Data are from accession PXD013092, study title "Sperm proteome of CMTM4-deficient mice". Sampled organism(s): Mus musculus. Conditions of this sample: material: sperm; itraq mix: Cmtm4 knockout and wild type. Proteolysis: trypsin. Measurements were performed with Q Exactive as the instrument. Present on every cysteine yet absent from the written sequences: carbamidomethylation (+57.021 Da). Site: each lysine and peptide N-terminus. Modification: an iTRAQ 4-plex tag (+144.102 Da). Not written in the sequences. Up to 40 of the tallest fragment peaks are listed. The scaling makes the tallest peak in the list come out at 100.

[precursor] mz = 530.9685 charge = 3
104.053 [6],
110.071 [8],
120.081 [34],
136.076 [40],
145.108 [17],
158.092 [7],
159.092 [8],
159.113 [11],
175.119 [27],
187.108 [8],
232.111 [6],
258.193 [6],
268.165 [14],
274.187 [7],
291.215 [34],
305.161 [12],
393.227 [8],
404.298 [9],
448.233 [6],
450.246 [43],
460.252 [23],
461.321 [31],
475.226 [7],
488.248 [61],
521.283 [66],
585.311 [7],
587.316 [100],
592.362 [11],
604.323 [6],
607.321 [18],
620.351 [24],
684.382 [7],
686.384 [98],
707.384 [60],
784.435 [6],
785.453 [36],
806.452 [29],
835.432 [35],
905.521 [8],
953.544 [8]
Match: DLDVVVVSVAGAFR - almost certain
Modifications: only the fixed ones; Chemical formula: C69[13C]3H119N18[15N]O21; Calculated mass: 1589.8899 Da; Error: -3.9 ppm; Explained intensity: 72%; Bonds covered: 10 of 13; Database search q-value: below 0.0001; Protein match: Atlastin-3 (Atl3, Q91YH5); Taxon: Mus musculus; Neutral mass: 1589.884 Da
Interpreted peaks: 120.081 F immonium, 145.108 cleaved tag, 158.092 y1-NH3, 159.113 internal VS-CO, 175.119 y1, 187.108 internal VS, 305.161 y2-NH3, 393.227 y3, 450.246 y4, 460.252 a3, 488.248 b3, 521.283 y5, 587.316 b4, 620.351 y6, 686.384 b5, 707.384 y7, 785.453 b6, 806.452 y8, 905.521 y9, 953.544 b8-H2O